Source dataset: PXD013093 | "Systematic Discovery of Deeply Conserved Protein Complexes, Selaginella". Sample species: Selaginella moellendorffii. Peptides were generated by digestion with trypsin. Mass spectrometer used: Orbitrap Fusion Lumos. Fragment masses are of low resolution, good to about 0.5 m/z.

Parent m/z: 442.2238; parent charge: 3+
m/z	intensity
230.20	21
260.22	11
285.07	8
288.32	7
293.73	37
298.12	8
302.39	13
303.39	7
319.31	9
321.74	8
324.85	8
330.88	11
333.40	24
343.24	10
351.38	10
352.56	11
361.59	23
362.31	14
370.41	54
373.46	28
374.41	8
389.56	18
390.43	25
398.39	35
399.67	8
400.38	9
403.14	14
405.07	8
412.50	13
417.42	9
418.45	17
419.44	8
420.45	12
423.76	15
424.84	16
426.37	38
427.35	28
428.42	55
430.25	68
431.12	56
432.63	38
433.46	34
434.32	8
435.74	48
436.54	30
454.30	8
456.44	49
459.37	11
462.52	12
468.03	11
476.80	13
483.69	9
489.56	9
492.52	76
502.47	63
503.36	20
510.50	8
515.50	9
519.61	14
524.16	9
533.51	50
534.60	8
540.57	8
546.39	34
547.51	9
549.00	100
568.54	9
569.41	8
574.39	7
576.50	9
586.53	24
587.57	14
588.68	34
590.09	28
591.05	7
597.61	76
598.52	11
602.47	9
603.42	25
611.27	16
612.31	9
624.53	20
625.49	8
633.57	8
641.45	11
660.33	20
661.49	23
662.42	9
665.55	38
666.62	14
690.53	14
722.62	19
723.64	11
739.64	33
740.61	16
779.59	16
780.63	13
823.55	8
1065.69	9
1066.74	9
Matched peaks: y10^2 (597.61), y4 (502.47), b9^2 (533.51), y5 (665.55), b4 (546.39), y3 (373.46), b10^2 (590.09), y7^2 (390.43), b5 (603.42), y5^2 (333.40), b6 (660.33), y4 13C (503.36), y6 (722.62), y7 (779.59), y9^2 (519.61), y5 13C (666.62), b5^2 (302.39), b7^2 (412.50), b8^2 (476.80), y2 or a2 (260.22), b6^2 (330.88), y6 13C (723.64), b4 13C (547.51), b3 (417.42), b9 (1065.69), y3 13C (374.41), b7 (823.55), b2 (288.32)
ID: MREEGGYELIK (50%); alternatively MREEGGYEIIK (50%)
Measured neutral mass: 1323.650 Da